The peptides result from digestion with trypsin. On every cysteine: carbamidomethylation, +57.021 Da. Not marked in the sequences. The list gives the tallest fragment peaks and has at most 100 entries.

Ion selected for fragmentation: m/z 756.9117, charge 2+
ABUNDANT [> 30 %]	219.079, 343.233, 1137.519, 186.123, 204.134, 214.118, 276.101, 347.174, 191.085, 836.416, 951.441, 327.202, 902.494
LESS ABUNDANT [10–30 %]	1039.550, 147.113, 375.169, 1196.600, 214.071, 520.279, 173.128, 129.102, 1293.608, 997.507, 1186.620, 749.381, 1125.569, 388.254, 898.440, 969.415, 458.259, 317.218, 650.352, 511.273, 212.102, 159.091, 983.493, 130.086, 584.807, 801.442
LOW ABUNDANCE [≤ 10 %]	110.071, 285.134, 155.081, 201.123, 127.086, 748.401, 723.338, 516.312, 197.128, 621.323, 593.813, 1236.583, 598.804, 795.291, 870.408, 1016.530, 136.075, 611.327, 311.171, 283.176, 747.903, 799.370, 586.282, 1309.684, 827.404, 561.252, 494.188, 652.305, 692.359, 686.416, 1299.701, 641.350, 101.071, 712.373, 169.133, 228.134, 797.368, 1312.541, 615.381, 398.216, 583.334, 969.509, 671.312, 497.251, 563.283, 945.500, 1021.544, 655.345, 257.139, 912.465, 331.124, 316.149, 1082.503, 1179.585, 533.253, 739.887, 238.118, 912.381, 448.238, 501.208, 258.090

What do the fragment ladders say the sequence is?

The precursor ion at m/z 756.9117 carries charge 2+, so its neutral mass is 1511.809 Da.

y series, read from the C-terminus, starting from water plus a proton (19.018):
y1 147.113: +128.095 = K
y2 204.134: +57.021 = G
y3 317.218: +113.084 = L/I
y4 388.254: +71.036 = A
y5 516.312: +128.058 = Q
y6 615.381: +99.069 = V
y7 686.416: +71.035 = A
y8 801.442: +115.026 = D
y9 902.494: +101.052 = T
y10 1039.550: +137.056 = H
y11 1186.620: +147.070 = F
y12 1299.701: +113.081 = L/I
MH+ - last y ion: 213.12 = a gap that could be G + R, or N + V

Take a proton (1.007) as the start and read the b series from the N-terminus:
b2 214.118: +213.111 = a gap that could be G + R, or N + V
b3 327.202: +113.084 = L/I
b5 611.327: +284.125 = a gap that could be F + H
b6 712.373: +101.046 = T
b7 827.404: +115.031 = D
b8 898.440: +71.036 = A
b9 997.507: +99.067 = V
b10 1125.569: +128.062 = Q
b11 1196.600: +71.031 = A
b12 1309.684: +113.084 = L/I
Remaining mass between the last b ion and MH+ - H2O: 185.12 = a gap that could be G + K

Sequence with mass gaps: [gap 213.111]LFHTDAVQALGK. Any L could be I.

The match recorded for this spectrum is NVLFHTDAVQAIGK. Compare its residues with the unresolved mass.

213.111 = NV (calculated 213.111)
Total: 1511.810 Da calculated, 1511.809 Da from the precursor.

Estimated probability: 99%
Peak labels: 147.113 [y1]; 204.134 [y2]; 317.218 [y3]; 388.254 [y4]; 516.312 [y5]; 615.381 [y6]; 686.416 [y7]; 801.442 [y8]; 902.494 [y9]; 1039.550 [y10]; 520.279 [y10++]; 1186.620 [y11]; 593.813 [y11++]; 1299.701 [y12]; 650.352 [y12++]; 214.118 [b2]; 327.202 [b3]; 611.327 [b5]; 712.373 [b6]; 827.404 [b7]; 898.440 [b8]; 997.507 [b9]; 1125.569 [b10]; 563.283 [b10++]; 1196.600 [b11]; 598.804 [b11++]; 1309.684 [b12]; 655.345 [b12++]; 129.102 [y1-H2O]; 130.086 [y1-NH3]; 1021.544 [y10-H2O]; 511.273 [y10-H2O++]; 584.807 [y11-H2O++]; 641.350 [y12-H2O++]; 1179.585 [b11-NH3]; 186.123 [a2]; 583.334 [a5]; 969.509 [a9]; 747.903 [p-H2O++]; 748.401 [p-NH3++]; 228.134 [int. VQ]; 257.139 [int. FH-CO]; 285.134 [int. FH]; 398.216 [int. LFH]; 501.208 [int. FHTD]; 101.071 [Imm-Q]; 110.071 [Imm-H]